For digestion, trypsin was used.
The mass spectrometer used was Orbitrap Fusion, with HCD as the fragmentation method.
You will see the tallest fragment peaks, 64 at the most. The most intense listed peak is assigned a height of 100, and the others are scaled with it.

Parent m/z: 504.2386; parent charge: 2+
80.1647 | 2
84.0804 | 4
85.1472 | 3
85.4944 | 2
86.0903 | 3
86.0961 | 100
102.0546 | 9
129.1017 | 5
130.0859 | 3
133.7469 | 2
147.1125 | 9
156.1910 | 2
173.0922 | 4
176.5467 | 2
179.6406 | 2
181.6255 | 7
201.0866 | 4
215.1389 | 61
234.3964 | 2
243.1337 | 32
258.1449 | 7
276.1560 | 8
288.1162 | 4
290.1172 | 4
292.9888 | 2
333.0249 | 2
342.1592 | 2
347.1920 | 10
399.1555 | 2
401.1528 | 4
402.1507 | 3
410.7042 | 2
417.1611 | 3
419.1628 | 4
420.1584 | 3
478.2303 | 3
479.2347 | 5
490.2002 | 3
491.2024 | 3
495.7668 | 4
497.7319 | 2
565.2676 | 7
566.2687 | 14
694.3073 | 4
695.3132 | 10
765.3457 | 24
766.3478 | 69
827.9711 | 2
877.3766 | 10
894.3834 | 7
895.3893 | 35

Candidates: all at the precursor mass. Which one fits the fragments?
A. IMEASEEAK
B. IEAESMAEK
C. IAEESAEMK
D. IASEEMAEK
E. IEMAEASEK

B, that is, IEAESMAEK. Matched b and y ions by option: 3 for A, 9 for B, 5 for C, 5 for D and 5 for E.

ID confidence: almost certain, 99%
What each peak is:
- y1, 147.1125
- y2, 276.1560
- y3, 347.1920
- y4, 478.2303
- y5, 565.2676
- y6, 694.3073
- y7, 765.3457
- y8, 894.3834
- b2, 243.1337
- y1-18, 129.1017
- y1-17, 130.0859
- y2-18, 258.1449
- a2, 215.1389
- int. EA-28, 173.0922
- int. EA, 201.0866
- int. AES, 288.1162
- int. SMA, 290.1172
- int. EAES, 417.1611
- imm. K-17, 84.0804
- imm. L/I, 86.0961
- imm. E, 102.0546